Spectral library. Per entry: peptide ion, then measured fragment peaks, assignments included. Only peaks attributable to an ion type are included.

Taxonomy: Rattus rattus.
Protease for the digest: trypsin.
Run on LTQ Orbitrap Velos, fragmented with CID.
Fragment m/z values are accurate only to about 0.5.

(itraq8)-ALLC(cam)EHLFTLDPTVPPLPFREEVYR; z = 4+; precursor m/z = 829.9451
(376.3 4) b1
(437.3 2) y3
(489.4 5) b2
(515.0 23) b6 2+
(566.4 2) y4
(571.5 15) b7 2+
(602.4 6) b3
(603.4 1) b3 isotope
(686.7 16) b9-H2O 2+
(702.1 10) y11 2+
(762.6 3) b4
(850.8 100) y14 2+
(891.5 14) b5
(892.6 6) b5 isotope
(908.3 10) y15 2+ or b13 2+
(1015.3 10) y17 2+
(1028.6 5) b6
(1029.7 3) b6 isotope
(1088.9 16) y18 2+
(1141.7 2) b7
(1145.3 5) y19 2+
ID confidence: 99%

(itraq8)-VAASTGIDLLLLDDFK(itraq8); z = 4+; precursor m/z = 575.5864
(404.4 25) b1
(405.4 4) b1 isotope
(434.3 15) y1-NH3
(451.4 100) y1
(452.4 17) y1 isotope
(457.3 8) b2-H2O
(471.5 18) y5 2+
(475.4 14) b2
(476.4 5) b2 isotope
(501.5 9) b8-H2O 2+
(528.0 11) y6 2+
(546.3 22) b3
(598.4 35) y2
(599.3 10) y2 isotope
(605.5 58) a4
(623.5 17) b10 2+
(633.3 8) b4
(671.2 25) b11-H2O 2+
(680.0 9) b11 2+
(713.5 20) y3
(714.5 8) y3 isotope
(755.4 9) y10 2+
(783.8 31) y11 2+
(791.6 5) b6
(810.6 9) y4-H2O
(828.5 40) y4
(829.5 13) y4 isotope
(833.9 26) y12 2+
(877.9 8) y13 2+
(941.7 6) y5
(1001.6 3) b8-H2O
ID confidence: 99%

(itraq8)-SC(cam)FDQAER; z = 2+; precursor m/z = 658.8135
(375.3 6) y3
(392.3 10) b1
(503.3 97) y4
(504.2 14) y4 isotope
(534.3 5) b2-H2O
(552.3 6) b2
(618.4 16) y5
(699.4 8) b3
(765.4 14) y6
(766.4 6) y6 isotope
(796.4 8) b4-H2O
(797.6 5) b4-H2O isotope
(814.5 100) b4
(815.4 27) b4 isotope
(925.5 22) y7
(926.5 10) y7 isotope
(942.5 11) b5
(1142.5 15) b7
(1143.5 9) b7 isotope
ID confidence: 99%

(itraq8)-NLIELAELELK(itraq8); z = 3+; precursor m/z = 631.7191
(403.8 4) y4 2+
(444.4 11) b5 2+
(451.4 100) y1
(452.3 13) y1 isotope
(480.0 20) b6 2+
(532.3 7) b2
(544.2 27) b7 2+
(564.4 65) y2
(565.5 10) y2 isotope
(601.1 34) b8 2+
(645.4 14) b3
(646.5 3) b3 isotope
(665.6 58) b9 2+
(675.5 8) y3-H2O
(693.5 37) y3
(694.5 6) y3 isotope
(722.2 14) b10 2+
(738.1 2) y10 2+
(774.5 16) b4
(775.7 3) b4 isotope
(806.7 9) y4
(807.7 4) y4 isotope
(887.6 12) b5
(888.6 6) b5 isotope
(935.7 4) y5
(958.7 15) b6
(959.7 5) b6 isotope
(1087.7 32) b7
(1088.7 14) b7 isotope
(1200.8 3) b8
(1329.8 2) b9
ID confidence: 99%

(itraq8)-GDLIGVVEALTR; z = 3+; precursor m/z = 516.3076
(175.1 8) y1
(276.2 42) y2
(344.9 14) y6 2+
(352.3 14) b4 2+
(371.2 9) y3-H2O
(380.8 19) b5 2+
(389.4 27) y3
(390.3 2) y3 isotope
(394.3 4) y7 2+
(423.0 7) y8 2+
(430.4 55) b6 2+
(442.4 5) y4-H2O
(460.3 39) y4
(461.4 4) y4 isotope
(477.4 5) b2
(479.7 52) y9 2+ or b7 2+
(544.3 42) b8 2+
(579.9 100) b9 2+
(589.4 57) y5
(636.4 77) b10 2+
(670.5 8) y6-H2O
(678.0 10) b11-H2O 2+
(686.9 40) b11 2+
(688.5 50) y6
(689.4 8) y6 isotope
(703.5 26) b4
(704.4 4) b4 isotope
(760.5 41) b5
(761.5 3) b5 isotope
(787.5 4) y7
(826.6 3) y8-H2O
(827.6 2) y8-H2O isotope
(844.6 15) y8
(845.8 3) y8 isotope
(859.6 41) b6
(860.6 4) b6 isotope
(958.8 9) b7
(1158.8 4) b9
ID confidence: 99%

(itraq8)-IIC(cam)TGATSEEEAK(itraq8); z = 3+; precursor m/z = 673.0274
(418.4 42) b1
(419.4 6) b1 isotope
(451.4 100) y1
(452.4 13) y1 isotope
(511.4 17) b7 2+
(522.4 81) y2
(523.6 14) y2 isotope
(531.4 40) b2
(532.4 8) b2 isotope
(546.0 19) b8-H2O 2+
(549.3 3) y7 2+
(610.5 20) b9-H2O 2+
(619.6 4) b9 2+
(633.5 21) y3-H2O
(651.5 3) y3
(684.0 14) b10 2+
(691.5 16) b3
(692.5 3) b3 isotope
(739.6 14) b11-H2O 2+
(748.7 38) b11 2+
(762.6 6) y4-H2O
(775.1 16) b12-H2O 2+
(780.6 44) y4
(781.6 10) y4 isotope
(783.9 11) b12 2+
(792.6 11) b4
(793.6 4) b4 isotope
(800.4 4) y12 2+
(849.6 13) b5
(850.6 3) b5 isotope
(909.6 13) y5
(910.6 4) y5 isotope
(920.6 35) b6
(921.6 10) b6 isotope
(996.6 6) y6
(997.6 3) y6 isotope
(1003.6 3) b7-H2O
(1021.6 25) b7
(1022.7 9) b7 isotope
(1090.7 4) b8-H2O
(1097.7 3) y7
(1108.6 10) b8
(1109.7 5) b8 isotope
(1237.7 14) b9
(1238.7 7) b9 isotope
ID confidence: 99%